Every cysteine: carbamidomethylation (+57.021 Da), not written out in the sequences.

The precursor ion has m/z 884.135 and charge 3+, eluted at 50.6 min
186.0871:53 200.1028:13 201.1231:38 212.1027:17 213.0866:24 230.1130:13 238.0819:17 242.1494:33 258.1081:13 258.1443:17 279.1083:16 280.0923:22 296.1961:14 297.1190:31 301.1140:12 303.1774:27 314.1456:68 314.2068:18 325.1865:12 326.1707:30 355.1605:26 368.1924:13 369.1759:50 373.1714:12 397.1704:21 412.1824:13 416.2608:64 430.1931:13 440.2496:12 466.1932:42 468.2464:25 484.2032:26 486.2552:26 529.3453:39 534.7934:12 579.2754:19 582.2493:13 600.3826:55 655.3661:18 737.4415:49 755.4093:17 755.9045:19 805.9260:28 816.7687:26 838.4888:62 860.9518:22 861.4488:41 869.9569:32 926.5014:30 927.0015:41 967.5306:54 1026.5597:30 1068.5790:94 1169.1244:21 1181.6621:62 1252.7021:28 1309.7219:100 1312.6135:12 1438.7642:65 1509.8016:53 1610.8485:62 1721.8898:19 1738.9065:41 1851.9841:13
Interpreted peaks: 303.1774 (y2) | 416.2608 (y3) | 529.3453 (y4) | 600.3826 (y5) | 737.4415 (y6) | 838.4888 (y7) | 967.5306 (y8) | 1068.5790 (y9) | 534.7934 (y9++) | 1181.6621 (y10) | 1252.7021 (y11) | 1309.7219 (y12) | 655.3661 (y12++) | 1438.7642 (y13) | 1509.8016 (y14) | 755.4093 (y14++) | 1610.8485 (y15) | 805.9260 (y15++) | 1738.9065 (y16) | 869.9569 (y16++) | 1851.9841 (y17) | 926.5014 (y17++) | 1026.5597 (y19++) | 1169.1244 (y22++) | 186.0871 (b2) | 314.1456 (b3) | 1721.8898 (y16-NH3) | 860.9518 (y16-H2O++) | 861.4488 (y16-NH3++) | 297.1190 (b3-NH3) | 582.2493 (b6-NH3) | 200.1028 (internal AQ) | 201.1231 (internal IS) | 212.1027 (internal QT-H2O) | 230.1130 (internal QT) | 242.1494 (internal IQ) | 258.1081 (internal AEG) | 258.1443 (internal GIS) | 296.1961 (internal ISL-H2O) | 301.1140 (internal QDG) | 314.2068 (internal ISL) | 373.1714 (internal DGIS) | 430.1931 (internal QTAE) | 755.9045 (y14++ M+1) | 927.0015 (y17++ M+1)
Sequence: NAQDGISLIQTAEGALTETHAILQR (secure)
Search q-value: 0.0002
Precursor neutral mass: 2649.383 Da

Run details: Recorded for this sample: organism: SEM1b microbial consortium (Ruminiclostridium thermocellum, Coprothermobacter proteolyticus, Methanothermobacter thermautotrophicus and others); material: cells from culture; medium: spruce cellulose medium; time: 18 h. Proteins were digested with trypsin. Recorded with HCD fragmentation (instrument: Q Exactive).